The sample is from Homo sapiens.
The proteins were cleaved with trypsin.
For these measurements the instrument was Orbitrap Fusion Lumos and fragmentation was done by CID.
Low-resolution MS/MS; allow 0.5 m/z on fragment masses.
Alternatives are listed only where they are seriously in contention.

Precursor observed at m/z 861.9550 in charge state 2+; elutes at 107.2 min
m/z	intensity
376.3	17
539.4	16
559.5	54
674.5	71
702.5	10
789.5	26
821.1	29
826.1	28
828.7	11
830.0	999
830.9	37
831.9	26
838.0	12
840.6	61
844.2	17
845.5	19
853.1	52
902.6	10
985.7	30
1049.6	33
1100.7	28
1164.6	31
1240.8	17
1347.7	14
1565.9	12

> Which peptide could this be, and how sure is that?
[TMT6plex]-TLDDM[Oxidation]ISYYK[TMT6plex]
How sure: 0.99

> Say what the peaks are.
376.3,y1
539.4,y2
702.5,y3
789.5,y4
902.6,y5
1049.6,y6
1164.6,y7
559.5,b3
674.5,b4
1347.7,b9
853.1,parent-H2O++